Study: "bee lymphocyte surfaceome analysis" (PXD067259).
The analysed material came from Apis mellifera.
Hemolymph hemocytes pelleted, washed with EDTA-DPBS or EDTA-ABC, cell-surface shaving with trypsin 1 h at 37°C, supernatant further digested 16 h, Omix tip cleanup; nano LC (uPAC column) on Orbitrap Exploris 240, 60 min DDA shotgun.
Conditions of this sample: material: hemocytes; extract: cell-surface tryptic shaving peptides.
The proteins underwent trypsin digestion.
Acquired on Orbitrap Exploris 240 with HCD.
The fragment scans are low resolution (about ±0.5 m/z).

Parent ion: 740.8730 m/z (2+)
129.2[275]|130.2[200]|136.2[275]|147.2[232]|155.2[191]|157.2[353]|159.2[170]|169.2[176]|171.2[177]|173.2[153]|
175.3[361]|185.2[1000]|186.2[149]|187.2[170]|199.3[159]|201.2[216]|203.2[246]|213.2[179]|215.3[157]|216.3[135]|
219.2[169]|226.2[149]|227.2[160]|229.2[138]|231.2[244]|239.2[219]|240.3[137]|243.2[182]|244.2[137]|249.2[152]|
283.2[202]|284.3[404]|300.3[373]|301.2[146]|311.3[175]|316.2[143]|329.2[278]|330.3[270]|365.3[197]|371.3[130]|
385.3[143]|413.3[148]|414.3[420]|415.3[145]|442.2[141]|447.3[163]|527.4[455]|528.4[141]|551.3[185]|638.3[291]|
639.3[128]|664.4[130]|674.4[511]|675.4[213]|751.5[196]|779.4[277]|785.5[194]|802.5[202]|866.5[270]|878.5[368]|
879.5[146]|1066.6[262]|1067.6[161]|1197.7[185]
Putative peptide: IAVMSIDIGSESMK (firm)
Mods: none
Chemical formula: C62H109N15O22S2
Calculated mass: 1479.7313 Da
Precursor error: +0.1 ppm
Matched intensity: 28%
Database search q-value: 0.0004
Protein: Hypoxia up-regulated protein 1 (LOC551763, A0A7M7R7W3)
Protein's organism: Apis mellifera
Precursor neutral mass: 1479.731 Da
Termini: one end was not made by the enzyme
Fragment matches:
129.2[275] "y1-H2O"|130.2[200] "?"|136.2[275] "?"|147.2[232] "y1"|155.2[191] "?"|157.2[353] "a2"|159.2[170] "?"|169.2[176] "?"|171.2[177] "?"|173.2[153] "?"|
175.3[361] "?"|185.2[1000] "b2"|186.2[149] "?"|187.2[170] "?"|199.3[159] "?"|201.2[216] "?"|203.2[246] "?"|213.2[179] "?"|215.3[157] "?"|216.3[135] "?"|
219.2[169] "?"|226.2[149] "?"|227.2[160] "?"|229.2[138] "?"|231.2[244] "?"|239.2[219] "?"|240.3[137] "?"|243.2[182] "?"|244.2[137] "?"|249.2[152] "?"|
283.2[202] "?"|284.3[404] "b3"|300.3[373] "?"|301.2[146] "?"|311.3[175] "?"|316.2[143] "?"|329.2[278] "?"|330.3[270] "?"|365.3[197] "y3"|371.3[130] "?"|
385.3[143] "?"|413.3[148] "?"|414.3[420] "?"|415.3[145] "b4"|442.2[141] "?"|447.3[163] "?"|527.4[455] "?"|528.4[141] "?"|551.3[185] "?"|638.3[291] "y6"|
639.3[128] "y6 13C"|664.4[130] "?"|674.4[511] "?"|675.4[213] "?"|751.5[196] "y7"|779.4[277] "?"|785.5[194] "?"|802.5[202] "?"|866.5[270] "y8"|878.5[368] "?"|
879.5[146] "?"|1066.6[262] "y10"|1067.6[161] "y10 13C"|1197.7[185] "y11"